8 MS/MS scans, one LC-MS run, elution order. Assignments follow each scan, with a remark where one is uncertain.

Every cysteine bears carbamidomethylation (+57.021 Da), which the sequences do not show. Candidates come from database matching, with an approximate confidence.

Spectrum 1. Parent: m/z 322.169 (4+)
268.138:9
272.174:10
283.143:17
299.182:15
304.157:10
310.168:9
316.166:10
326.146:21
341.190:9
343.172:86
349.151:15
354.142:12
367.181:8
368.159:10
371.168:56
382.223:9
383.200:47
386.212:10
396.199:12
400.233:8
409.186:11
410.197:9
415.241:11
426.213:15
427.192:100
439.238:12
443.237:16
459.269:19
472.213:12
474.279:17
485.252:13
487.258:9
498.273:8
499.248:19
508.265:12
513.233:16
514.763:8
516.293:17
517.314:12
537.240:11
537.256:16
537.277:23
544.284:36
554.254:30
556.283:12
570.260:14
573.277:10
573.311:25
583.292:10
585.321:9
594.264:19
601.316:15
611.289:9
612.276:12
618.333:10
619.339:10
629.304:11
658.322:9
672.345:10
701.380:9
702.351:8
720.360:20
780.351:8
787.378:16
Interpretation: not identified

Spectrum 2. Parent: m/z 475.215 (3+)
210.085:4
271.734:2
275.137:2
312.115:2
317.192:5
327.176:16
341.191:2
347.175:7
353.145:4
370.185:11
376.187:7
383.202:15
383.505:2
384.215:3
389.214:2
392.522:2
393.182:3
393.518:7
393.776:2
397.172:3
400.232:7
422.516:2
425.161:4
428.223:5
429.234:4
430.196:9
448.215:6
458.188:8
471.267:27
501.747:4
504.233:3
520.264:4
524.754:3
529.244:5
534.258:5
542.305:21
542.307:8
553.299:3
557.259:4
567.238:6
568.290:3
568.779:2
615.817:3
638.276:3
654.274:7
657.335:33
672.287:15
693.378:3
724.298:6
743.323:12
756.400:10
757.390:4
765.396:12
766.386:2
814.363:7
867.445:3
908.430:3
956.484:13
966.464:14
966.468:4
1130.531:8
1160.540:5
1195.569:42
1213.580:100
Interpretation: unknown

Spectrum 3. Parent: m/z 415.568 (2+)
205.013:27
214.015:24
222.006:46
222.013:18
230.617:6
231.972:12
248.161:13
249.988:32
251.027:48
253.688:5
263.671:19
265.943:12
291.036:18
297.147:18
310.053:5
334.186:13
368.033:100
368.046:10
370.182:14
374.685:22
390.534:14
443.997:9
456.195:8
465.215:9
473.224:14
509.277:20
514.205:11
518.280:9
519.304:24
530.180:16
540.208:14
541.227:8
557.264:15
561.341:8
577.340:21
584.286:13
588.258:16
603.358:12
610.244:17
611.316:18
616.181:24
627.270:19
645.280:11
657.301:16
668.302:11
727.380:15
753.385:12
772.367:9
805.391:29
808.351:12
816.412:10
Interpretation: no confident match

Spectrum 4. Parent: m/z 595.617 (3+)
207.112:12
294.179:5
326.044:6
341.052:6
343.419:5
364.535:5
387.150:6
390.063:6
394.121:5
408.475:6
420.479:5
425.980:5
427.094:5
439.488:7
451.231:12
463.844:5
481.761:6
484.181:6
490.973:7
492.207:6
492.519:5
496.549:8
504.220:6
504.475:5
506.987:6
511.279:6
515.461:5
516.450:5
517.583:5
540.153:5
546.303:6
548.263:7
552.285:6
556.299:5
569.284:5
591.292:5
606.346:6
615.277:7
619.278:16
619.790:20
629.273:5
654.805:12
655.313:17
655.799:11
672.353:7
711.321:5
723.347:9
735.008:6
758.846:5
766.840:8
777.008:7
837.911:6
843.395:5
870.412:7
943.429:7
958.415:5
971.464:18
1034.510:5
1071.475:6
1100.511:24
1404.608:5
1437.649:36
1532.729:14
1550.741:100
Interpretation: AYLEAHETFNEWFK - very strong
Calculated monoisotopic mass: 1783.8206 Da
Residues the ladder does not order: A1-Y2, N10-W12, F13-K14
Explained peaks: y2 at 294.18, y5 at 723.35, y6 at 870.41, y7 at 971.46, y8 at 1100.51, y9^2+ at 619.28, y10^2+ at 654.81, y11 at 1437.65, y12 at 1550.74, y12^3+ at 517.58, b5 at 548.26, y4-H2O at 591.29, y12-H2O at 1532.73, a2 at 207.11, internal LEAH at 451.23, internal ETFN at 492.21

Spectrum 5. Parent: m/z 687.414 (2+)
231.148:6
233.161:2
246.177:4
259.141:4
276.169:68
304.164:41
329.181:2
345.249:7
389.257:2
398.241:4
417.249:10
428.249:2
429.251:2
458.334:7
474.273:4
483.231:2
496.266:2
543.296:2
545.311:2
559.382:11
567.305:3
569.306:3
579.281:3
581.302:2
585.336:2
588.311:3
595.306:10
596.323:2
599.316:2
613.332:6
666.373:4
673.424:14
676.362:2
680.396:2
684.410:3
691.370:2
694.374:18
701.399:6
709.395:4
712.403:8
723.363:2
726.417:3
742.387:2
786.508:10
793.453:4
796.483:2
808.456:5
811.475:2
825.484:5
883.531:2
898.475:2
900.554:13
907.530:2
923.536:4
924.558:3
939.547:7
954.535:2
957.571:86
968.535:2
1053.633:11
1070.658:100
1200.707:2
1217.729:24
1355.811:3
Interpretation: no reliable match

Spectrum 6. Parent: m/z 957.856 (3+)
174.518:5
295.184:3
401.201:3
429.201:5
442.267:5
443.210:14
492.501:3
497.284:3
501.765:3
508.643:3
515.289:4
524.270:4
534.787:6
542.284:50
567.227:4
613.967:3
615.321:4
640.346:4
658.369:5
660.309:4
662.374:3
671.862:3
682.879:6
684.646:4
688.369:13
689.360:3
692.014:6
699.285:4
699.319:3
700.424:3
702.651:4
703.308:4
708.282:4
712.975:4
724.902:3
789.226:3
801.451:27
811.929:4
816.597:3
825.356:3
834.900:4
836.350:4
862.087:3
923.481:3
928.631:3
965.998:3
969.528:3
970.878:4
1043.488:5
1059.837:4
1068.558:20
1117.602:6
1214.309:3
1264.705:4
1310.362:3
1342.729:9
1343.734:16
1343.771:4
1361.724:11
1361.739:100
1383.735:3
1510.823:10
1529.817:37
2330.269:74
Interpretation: LAEEVPPPPEGLIPAPPVPETTPTPPTK - weak
Explained peaks: y4 at 442.27, y10 at 1068.56, y10^2+ at 534.79, y13 at 1361.72, y15 at 1529.82, y23 at 2330.27, b4 at 443.21, b5 at 542.28, b13 at 1342.73, b15 at 1510.82, y13-H2O at 1343.73, b5-H2O at 524.27, internal TTPT at 401.20, internal AEEV at 429.20

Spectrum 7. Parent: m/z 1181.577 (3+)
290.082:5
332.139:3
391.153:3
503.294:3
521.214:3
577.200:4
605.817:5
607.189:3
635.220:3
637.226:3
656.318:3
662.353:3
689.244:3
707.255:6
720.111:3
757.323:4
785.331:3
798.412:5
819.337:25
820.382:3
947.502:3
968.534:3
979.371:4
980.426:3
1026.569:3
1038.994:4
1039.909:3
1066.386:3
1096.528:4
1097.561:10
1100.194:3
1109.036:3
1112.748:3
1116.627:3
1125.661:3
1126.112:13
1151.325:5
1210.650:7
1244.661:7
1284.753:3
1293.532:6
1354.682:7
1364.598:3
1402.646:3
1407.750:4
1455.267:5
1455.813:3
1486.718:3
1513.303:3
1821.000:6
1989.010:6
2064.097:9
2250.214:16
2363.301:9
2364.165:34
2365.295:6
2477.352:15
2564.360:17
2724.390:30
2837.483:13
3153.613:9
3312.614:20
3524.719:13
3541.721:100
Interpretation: VMCEDALCSNLSVENAAEILILADLHSADQLK - strong
Calculated monoisotopic mass: 3541.7103 Da
Residues the ladder does not order: V1-M2, E4-D5, S12-V13, E14-N15, A16-I21, A23-L25, H26-K32
Explained peaks: y7 at 798.41, y10 at 1097.56, y11 at 1210.65, y11^2+ at 605.82, y17 at 1821.00, y19 at 2064.10, y21 at 2250.21, y22 at 2363.30, y23 at 2477.35, y24 at 2564.36, y25 at 2724.39, y26 at 2837.48, y30 at 3312.61, b3 at 391.15, b5 at 635.22, b7 at 819.34, b8 at 979.37, b9 at 1066.39, b11 at 1293.53

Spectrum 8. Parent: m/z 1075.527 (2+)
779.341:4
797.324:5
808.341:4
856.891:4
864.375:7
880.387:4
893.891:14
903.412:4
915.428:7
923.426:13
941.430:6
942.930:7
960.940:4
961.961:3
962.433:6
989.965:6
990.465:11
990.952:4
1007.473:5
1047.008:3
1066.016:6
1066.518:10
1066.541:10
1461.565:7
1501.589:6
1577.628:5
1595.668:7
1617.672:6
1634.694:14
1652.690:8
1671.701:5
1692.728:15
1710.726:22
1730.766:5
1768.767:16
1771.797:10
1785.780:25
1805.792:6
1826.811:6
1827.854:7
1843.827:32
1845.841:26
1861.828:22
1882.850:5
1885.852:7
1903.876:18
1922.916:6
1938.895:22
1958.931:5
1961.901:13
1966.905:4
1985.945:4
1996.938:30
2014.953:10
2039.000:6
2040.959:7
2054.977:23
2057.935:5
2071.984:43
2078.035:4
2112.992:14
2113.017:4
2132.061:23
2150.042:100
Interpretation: no reliable match

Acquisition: This sample is of Homo sapiens origin. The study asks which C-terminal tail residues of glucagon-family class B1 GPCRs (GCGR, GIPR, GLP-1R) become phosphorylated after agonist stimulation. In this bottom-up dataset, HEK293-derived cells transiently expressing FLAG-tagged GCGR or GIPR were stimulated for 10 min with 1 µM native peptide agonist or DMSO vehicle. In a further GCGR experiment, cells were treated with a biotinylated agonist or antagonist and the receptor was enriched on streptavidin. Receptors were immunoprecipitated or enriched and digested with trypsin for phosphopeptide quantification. Experimental condition: strain: FreeStyle 293-F; material: cells; treatment: biotinylated GCGR antagonist; dose: 1 µM; time: 10 min. The peptides come from proteins digested with trypsin.